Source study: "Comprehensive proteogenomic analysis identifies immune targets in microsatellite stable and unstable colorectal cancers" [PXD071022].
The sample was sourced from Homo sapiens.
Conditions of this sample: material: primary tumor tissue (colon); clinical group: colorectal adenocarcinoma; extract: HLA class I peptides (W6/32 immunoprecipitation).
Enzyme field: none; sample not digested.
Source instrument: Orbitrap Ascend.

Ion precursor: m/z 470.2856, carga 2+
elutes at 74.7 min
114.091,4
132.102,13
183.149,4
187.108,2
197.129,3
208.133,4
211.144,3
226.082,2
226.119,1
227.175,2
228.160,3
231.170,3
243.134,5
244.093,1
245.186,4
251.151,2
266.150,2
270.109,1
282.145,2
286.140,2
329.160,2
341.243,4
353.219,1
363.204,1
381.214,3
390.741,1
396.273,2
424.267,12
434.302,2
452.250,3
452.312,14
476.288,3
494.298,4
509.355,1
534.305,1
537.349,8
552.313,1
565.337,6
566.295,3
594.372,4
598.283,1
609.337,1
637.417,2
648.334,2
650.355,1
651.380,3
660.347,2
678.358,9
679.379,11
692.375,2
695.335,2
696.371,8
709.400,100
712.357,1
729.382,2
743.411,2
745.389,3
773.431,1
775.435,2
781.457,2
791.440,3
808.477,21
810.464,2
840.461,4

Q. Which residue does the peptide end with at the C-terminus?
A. L/I, that is, leucine or isoleucine.

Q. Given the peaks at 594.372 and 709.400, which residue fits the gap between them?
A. The interval measures 115.028 and matches aspartate (D), residue mass 115.027.

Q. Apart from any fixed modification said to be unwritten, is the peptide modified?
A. No, there is none to report.

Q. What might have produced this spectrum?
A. RPAVIGDVL
Certainty: very strong

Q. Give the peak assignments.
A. y1-H2O (114.091), y1 (132.102), y2 (231.170), internal-IGD (286.140), a4 (396.273), b4 (424.267), a5 (509.355), b5 (537.349), b6 (594.372), b7-NH3 (692.375), b7 (709.400), b8-NH3 (791.440)

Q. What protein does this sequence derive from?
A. ATP-dependent RNA helicase DDX50 (DDX50, Q9BQ39), residues 374 to 382.

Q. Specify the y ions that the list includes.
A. y1 and y2.